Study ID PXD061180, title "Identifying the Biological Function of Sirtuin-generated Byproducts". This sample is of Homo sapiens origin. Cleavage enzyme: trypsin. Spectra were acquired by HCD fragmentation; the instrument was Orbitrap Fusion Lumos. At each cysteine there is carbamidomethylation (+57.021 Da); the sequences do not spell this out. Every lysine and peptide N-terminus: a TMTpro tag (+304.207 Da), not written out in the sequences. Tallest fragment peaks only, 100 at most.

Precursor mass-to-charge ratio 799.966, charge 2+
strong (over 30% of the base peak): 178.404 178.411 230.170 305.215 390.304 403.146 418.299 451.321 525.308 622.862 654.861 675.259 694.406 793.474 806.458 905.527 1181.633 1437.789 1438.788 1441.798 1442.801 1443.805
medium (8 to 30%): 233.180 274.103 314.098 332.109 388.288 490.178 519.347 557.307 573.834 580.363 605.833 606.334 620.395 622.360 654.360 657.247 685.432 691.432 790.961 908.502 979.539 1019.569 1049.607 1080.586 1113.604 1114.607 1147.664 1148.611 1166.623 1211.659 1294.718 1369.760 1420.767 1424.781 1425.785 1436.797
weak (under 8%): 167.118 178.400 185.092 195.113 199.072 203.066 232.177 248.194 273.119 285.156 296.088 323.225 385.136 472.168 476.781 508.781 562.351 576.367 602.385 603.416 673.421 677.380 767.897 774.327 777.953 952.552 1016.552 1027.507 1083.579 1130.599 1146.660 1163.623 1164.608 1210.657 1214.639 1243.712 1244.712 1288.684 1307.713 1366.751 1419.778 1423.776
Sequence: ITTADVNEK
Confidence in the match: 99%
Modified residues: only the fixed ones
Molecular formula: C57[13C]14H121N13[15N]4O23
Calculated monoisotopic mass: 1597.9172 Da
Matched intensity: 36%
Backbone bonds with an ion: 8 of 8
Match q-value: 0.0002
Species: Homo sapiens
Stretches of unproven order: none
Fragment ions: 305.215 whole tag, 390.304 a1, 418.299 b1, 451.321 y1, 519.347 b2, 562.351 y2-H2O, 580.363 y2, 602.385 b3-H2O, 620.395 b3, 673.421 b4-H2O, 677.380 y3-NH3, 691.432 b4, 694.406 y3, 790.961 parent-H2O^2, 793.474 y4, 806.458 b5, 905.527 b6, 908.502 y5, 979.539 y6, 1019.569 b7, 1080.586 y7, 1130.599 b8-H2O, 1148.611 b8, 1163.623 y8-H2O, 1164.608 y8-NH3, 1181.633 y8